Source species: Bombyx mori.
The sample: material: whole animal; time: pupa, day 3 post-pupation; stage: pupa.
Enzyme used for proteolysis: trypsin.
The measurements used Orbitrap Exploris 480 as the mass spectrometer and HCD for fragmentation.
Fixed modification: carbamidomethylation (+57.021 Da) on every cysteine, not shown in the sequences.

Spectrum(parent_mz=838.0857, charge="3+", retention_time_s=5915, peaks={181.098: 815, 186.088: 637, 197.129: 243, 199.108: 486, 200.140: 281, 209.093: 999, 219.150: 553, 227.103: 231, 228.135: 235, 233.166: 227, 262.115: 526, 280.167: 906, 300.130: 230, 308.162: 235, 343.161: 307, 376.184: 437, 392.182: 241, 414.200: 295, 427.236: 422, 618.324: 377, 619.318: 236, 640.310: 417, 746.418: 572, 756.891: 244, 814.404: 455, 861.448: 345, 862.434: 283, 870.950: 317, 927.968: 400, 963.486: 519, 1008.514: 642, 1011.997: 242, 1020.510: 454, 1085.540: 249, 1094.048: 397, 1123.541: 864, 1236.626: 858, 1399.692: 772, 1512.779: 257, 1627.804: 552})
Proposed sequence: EPVFNANIDLYLDFDKNKNDK (confident, 99%)
Error: +2.8 ppm | Matched intensity: 79% | Bonds covered: 16 of 20 | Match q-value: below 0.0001 | Order not fixed by the main ion series: E1-P2, N17-K18, N19-K21
Fragment ions:
* 186.088 = internal NA
* 197.129 = internal PV
* 199.108 = a2
* 200.140 = internal NI-CO
* 209.093 = b2-H2O
* 227.103 = b2
* 228.135 = internal NI
* 300.130 = internal NAN
* 308.162 = b3-H2O
* 343.161 = internal NID
* 376.184 = y3
* 392.182 = internal DLY
* 414.200 = internal ANID
* 618.324 = y5
* 640.310 = b6-H2O
* 746.418 = y6
* 756.891 = y12++
* 814.404 = y13++
* 861.448 = y7
* 862.434 = y14-NH3++
* 870.950 = y14++
* 927.968 = y15++
* 963.486 = y16++
* 1008.514 = y8
* 1011.997 = y17-NH3++
* 1020.510 = y17++
* 1085.540 = y18-NH3++
* 1094.048 = y18++
* 1123.541 = y9
* 1236.626 = y10
* 1399.692 = y11
* 1512.779 = y12
* 1627.804 = y13